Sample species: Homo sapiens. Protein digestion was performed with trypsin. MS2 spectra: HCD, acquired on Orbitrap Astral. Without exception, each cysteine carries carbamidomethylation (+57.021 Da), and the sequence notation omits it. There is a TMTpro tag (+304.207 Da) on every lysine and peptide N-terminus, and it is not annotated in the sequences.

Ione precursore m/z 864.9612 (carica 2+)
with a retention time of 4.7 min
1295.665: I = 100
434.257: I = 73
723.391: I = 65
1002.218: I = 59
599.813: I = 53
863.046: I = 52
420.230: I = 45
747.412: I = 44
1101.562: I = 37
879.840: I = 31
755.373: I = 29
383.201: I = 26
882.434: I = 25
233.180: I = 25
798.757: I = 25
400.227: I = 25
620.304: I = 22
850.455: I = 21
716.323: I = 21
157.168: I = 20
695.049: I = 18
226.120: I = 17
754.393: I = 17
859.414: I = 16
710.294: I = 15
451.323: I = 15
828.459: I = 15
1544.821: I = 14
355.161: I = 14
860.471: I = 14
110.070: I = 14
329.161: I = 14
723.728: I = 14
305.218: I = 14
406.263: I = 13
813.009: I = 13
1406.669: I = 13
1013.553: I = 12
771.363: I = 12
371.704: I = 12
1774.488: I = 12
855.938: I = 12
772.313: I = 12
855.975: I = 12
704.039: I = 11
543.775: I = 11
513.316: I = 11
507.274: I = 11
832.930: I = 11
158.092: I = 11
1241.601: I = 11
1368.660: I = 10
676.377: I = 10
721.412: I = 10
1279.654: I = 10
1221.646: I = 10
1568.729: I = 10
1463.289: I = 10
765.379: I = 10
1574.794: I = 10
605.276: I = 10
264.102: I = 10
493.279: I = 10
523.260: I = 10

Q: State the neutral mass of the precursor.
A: In daltons, 1727.908, from (m/z − 1.00728) × 2.

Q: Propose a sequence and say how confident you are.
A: EPPPGAEAYIPQR (confidence 99%)

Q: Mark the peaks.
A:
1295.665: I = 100 y12
434.257: I = 73 b1
723.391: I = 65 ?
1002.218: I = 59 ?
599.813: I = 53 y11++
863.046: I = 52 ?
420.230: I = 45 ?
747.412: I = 44 y6
1101.562: I = 37 y10
879.840: I = 31 ?
755.373: I = 29 ?
383.201: I = 26 y3-NH3
882.434: I = 25 ?
233.180: I = 25 ?
798.757: I = 25 ?
400.227: I = 25 y3
620.304: I = 22 ?
850.455: I = 21 ?
716.323: I = 21 ?
157.168: I = 20 ?
695.049: I = 18 ?
226.120: I = 17 internal-PGA
754.393: I = 17 ?
859.414: I = 16 y7-NH3
710.294: I = 15 ?
451.323: I = 15 ?
828.459: I = 15 ?
1544.821: I = 14 ?
355.161: I = 14 internal-PGAE
860.471: I = 14 ?
110.070: I = 14 ?
329.161: I = 14 ?
723.728: I = 14 ?
305.218: I = 14 ?
406.263: I = 13 a1
813.009: I = 13 ?
1406.669: I = 13 ?
1013.553: I = 12 ?
771.363: I = 12 ?
371.704: I = 12 ?
1774.488: I = 12 ?
855.938: I = 12 ?
772.313: I = 12 ?
855.975: I = 12 ?
704.039: I = 11 ?
543.775: I = 11 ?
513.316: I = 11 y4
507.274: I = 11 ?
832.930: I = 11 ?
158.092: I = 11 y1-NH3
1241.601: I = 11 ?
1368.660: I = 10 ?
676.377: I = 10 y5
721.412: I = 10 ?
1279.654: I = 10 ?
1221.646: I = 10 ?
1568.729: I = 10 ?
1463.289: I = 10 ?
765.379: I = 10 ?
1574.794: I = 10 ?
605.276: I = 10 ?
264.102: I = 10 ?
493.279: I = 10 ?
523.260: I = 10 ?

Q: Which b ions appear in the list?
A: b1.

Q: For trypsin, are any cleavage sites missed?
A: Missed sites: 0.